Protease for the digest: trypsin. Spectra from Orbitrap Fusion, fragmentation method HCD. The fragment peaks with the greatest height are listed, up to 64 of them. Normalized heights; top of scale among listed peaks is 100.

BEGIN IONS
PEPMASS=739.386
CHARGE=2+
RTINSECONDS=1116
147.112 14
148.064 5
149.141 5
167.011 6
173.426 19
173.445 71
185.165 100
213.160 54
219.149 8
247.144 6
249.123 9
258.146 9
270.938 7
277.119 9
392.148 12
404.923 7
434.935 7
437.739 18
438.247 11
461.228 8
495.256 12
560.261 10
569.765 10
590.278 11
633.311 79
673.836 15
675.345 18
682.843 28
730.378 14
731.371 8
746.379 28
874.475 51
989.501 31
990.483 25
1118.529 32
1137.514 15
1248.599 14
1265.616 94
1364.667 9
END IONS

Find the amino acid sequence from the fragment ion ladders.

Precursor record: m/z 739.386 | charge 2+ | neutral mass 1476.757 Da.

y series | from C-terminus | start H2O + H+ (19.018):
y1 147.112: +128.094 = K
y? 590.278: +443.166 = an unresolved gap
y? 746.379: +156.101 = R
y? 874.475: +128.096 = K
y? 989.501: +115.026 = D
y? 1118.529: +129.028 = E
y? 1265.616: +147.087 = F
y? 1364.667: +99.051 = V
Going from the last y ion to the whole peptide (MH+): 113.10 = L/I

Together the steps give LVFEDKR[443.166]K, with each open stretch written as its mass. Leu and Ile weigh the same, so both are written L.

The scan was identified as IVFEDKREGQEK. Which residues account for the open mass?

Gap 443.166 -> EGQE (443.165)
Peptide mass: 1476.757 Da (calculated).

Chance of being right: 0.99
Peak assignments: y1 147.112 | a2 185.165 | b2 213.160 | internal VF-CO 219.149 | internal VF 247.144 | internal FE-CO 249.123 | y2-H2O 258.146 | internal FE 277.119 | internal FED 392.148 | y7++ 437.739 | y8++ 495.256 | y5 590.278 | y10++ 633.311 | y11-H2O++ 673.836 | y11++ 682.843 | precursor-H2O++ 730.378 | y6 746.379 | y7 874.475 | y8 989.501 | y9 1118.529 | y10-NH3 1248.599 | y10 1265.616 | y11 1364.667